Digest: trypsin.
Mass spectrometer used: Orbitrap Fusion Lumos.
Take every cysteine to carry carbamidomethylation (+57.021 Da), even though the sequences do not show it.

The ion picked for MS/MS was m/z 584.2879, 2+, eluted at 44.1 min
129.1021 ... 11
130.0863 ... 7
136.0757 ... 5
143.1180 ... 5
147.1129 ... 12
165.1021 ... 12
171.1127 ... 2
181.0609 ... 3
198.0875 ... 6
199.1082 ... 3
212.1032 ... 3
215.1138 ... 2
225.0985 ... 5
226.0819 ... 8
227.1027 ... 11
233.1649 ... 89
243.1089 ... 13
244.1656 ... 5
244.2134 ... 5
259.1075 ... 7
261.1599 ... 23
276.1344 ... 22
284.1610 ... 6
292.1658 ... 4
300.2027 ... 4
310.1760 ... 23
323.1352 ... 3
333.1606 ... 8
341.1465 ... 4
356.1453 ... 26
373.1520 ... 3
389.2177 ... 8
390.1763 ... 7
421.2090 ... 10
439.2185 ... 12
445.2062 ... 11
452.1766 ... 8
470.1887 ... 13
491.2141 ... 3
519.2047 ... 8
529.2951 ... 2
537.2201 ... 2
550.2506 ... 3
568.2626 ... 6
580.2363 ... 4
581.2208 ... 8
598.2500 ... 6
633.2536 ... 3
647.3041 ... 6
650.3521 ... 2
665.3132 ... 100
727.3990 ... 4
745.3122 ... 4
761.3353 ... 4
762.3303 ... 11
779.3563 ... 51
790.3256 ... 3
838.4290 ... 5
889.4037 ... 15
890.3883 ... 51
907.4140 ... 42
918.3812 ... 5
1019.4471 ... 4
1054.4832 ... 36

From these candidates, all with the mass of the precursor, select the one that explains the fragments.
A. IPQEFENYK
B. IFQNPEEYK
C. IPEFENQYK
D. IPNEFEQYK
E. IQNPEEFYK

B = IFQNPEEYK.

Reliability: 99%
Peaks accounted for:
129.10 → y1-H2O
130.09 → y1-NH3
136.08 → imm. Y
147.11 → y1
199.11 → int PE-CO
212.10 → int NP
215.11 → int QN-CO
227.10 → int PE
233.16 → a2
243.11 → int QN
261.16 → b2
276.13 → int FQ
292.17 → y2-H2O
310.18 → y2
323.14 → int NPE-H2O
333.16 → y5++
341.15 → int NPE
356.15 → int PEE
389.22 → b3
390.18 → int FQN
421.21 → y3-H2O
439.22 → y3
445.21 → y7-H2O++
470.19 → int NPEE
519.20 → int PEEY
550.25 → y4-H2O
568.26 → y4
647.30 → y5-H2O
665.31 → y5
762.33 → y6-NH3
779.36 → y6
889.40 → y7-H2O
890.39 → y7-NH3
907.41 → y7
1054.48 → y8